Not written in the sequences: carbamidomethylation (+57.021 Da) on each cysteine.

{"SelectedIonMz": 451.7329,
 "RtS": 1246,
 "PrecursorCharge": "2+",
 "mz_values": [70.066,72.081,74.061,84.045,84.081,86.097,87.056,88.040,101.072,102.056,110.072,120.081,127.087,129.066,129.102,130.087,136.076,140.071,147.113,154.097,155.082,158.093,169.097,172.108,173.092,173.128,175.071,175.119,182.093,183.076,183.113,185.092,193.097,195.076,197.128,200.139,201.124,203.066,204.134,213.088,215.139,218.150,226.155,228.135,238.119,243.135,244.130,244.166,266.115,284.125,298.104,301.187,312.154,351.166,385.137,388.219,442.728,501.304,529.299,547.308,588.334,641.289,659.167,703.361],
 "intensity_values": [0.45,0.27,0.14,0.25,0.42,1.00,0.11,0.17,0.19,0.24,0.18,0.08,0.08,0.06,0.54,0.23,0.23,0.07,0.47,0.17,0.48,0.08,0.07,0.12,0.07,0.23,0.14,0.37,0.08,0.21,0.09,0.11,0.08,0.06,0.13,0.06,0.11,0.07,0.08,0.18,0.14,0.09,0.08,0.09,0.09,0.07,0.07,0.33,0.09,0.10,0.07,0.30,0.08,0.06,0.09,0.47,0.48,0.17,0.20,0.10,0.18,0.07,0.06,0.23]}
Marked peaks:
m/z 147.113: y1 +K
m/z 244.166: y2 +P
m/z 301.187: y3 +G
m/z 388.219: y4 +S
m/z 501.304: y5 +L
m/z 588.334: y6 +S
m/z 703.361: y7 +D
m/z 129.102: y1-18
m/z 130.087: y1-17
m/z 226.155: y2-18
m/z 182.093: b2-18
m/z 183.076: b2-17
m/z 298.104: b3-17
m/z 385.137: b4-17
m/z 641.289: b7-18
m/z 101.072: a1
m/z 172.108: a2
m/z 442.728: precursor-18^2
m/z 127.087: internal-GP-28
m/z 155.082: internal-GP
m/z 173.128: internal-SL-28
m/z 175.071: internal-DS-28
m/z 183.113: internal-SL-18
m/z 201.124: internal-SL
m/z 203.066: internal-DS
m/z 70.066: immonium P
m/z 84.045: immonium Q-17
m/z 84.081: immonium K-17
m/z 86.097: immonium L/I
m/z 88.040: immonium D
Hits:
1. QADSLSGPK: near certain
Monoisotopic mass: 901.4505 Da; Precursor mass error: +0.8 ppm; Explained intensity: 65%; Bonds covered: 7 of 8; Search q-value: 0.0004; Precursor neutral mass: 901.451 Da; Order not fixed by the main ion series: Q1-A2

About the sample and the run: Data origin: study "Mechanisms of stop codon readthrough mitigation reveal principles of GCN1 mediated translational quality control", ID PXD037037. Organisms in this study: Caenorhabditis elegans and Homo sapiens. Digestion was done with trypsin. Note that the data were acquired on Q Exactive HF with HCD fragmentation.